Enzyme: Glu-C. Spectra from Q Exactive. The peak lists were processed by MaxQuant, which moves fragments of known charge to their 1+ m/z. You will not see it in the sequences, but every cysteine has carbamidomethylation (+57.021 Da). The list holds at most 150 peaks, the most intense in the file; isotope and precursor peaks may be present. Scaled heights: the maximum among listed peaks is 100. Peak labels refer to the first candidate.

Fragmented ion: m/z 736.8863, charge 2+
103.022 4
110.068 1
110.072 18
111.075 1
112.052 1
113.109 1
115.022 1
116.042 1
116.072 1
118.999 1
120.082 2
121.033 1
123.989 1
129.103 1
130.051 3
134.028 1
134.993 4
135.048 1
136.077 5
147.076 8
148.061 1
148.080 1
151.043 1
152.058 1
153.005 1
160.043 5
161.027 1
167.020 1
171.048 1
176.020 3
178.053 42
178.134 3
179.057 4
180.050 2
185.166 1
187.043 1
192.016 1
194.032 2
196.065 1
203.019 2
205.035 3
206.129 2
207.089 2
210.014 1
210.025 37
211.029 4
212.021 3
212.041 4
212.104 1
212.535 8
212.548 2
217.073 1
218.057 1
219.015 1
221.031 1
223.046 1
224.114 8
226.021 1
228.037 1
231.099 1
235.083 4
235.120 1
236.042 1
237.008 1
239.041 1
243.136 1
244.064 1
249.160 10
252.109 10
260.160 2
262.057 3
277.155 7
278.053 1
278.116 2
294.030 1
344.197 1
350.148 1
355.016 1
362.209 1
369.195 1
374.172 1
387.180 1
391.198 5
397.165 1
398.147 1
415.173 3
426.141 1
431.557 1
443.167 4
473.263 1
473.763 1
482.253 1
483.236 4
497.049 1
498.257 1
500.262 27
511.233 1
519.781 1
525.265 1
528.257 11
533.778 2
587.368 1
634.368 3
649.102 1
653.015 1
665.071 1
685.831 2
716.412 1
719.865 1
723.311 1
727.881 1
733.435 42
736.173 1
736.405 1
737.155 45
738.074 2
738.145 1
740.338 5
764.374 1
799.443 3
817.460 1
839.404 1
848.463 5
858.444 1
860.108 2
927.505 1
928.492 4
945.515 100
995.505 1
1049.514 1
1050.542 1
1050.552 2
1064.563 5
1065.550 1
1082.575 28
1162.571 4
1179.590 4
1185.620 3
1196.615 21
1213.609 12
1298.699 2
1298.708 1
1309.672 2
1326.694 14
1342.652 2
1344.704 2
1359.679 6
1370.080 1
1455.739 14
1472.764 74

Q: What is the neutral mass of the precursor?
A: 1471.758 Da = 2 × (m/z − 1.00728).

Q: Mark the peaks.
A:
110.072,immonium H
111.075,immonium H M+1
120.082,immonium F
130.051,y1-NH3+
136.077,immonium Y
147.076,y1+
148.080,y1+ M+1
224.114,NH-CO internal
235.120,HP internal
243.136,y2-NH3+
249.160,a2+
252.109,NH internal
260.160,y2+
277.155,b2+
278.116,YN internal
350.148,HPD internal
374.172,b3-NH3+
391.198,b3+
415.173,YNH internal
473.263,y8++
498.257,b8++
500.262,a4+
511.233,b4-NH3+
525.265,b9-NH3++
528.257,b4+
533.778,b9++
634.368,y5+
716.412,y6-NH3+
723.311,b6-NH3+
727.881,precursor-H2O++
733.435,y6+
740.338,b6+
839.404,b7+
848.463,y7+
927.505,y8-H2O+
928.492,y8-NH3+
945.515,y8+
995.505,b8+
1049.514,b9-NH3+
1064.563,y9-H2O+
1065.550,y9-NH3+
1082.575,y9+
1179.590,y10-NH3+
1185.620,a10+
1196.615,y10+
1213.609,b10+
1298.699,a11+
1309.672,b11-NH3+
1326.694,b11+
1342.652,y11-NH3+
1359.679,y11+
1472.764,precursor+

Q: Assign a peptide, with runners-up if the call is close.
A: LYNHPDVRAFLQ
Estimated confidence: confident, 99%

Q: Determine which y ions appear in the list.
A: y1, y2, y5, y6, y7, y8, y9, y10 and y11.